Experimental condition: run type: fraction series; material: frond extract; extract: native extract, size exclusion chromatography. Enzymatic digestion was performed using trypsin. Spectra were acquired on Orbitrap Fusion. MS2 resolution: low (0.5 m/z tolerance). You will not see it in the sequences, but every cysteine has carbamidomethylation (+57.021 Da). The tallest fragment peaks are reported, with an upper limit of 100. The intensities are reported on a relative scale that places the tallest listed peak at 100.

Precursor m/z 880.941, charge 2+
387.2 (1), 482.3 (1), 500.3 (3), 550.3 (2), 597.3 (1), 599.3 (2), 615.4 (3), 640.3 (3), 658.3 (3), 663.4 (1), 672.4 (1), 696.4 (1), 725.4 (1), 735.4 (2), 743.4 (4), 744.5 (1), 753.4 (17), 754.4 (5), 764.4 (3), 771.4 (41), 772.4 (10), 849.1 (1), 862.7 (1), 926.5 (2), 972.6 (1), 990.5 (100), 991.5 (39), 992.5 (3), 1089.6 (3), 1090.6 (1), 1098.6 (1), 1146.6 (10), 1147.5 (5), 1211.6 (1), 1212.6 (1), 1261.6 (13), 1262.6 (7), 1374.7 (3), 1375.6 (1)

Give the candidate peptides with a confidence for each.
GDTLIDGVPETLDM(ox)LR
Confidence: very strong

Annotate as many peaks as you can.
  550.3 y4
  663.4 y5
  764.4 y6
  990.5 y8
  1089.6 y9
  1146.6 y10
  1261.6 y11
  1374.7 y12
  387.2 b4
  500.3 b5
  615.4 b6
  771.4 b8
  1098.6 b11
  1211.6 b12
  735.4 y13-H2O²⁺
  482.3 b5-H2O
  597.3 b6-H2O
  753.4 b8-H2O
  743.4 a8
  772.4 b8 iso1
  991.5 y8 iso1
  1090.6 y9 iso1
  1147.5 y10 iso1
  1212.6 b12 iso1
  1262.6 y11 iso1
  1375.6 y12 iso1

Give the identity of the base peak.
For m/z 990.5, the assignment is y8: the last 8 residues (PETLDMLR), charge 1+.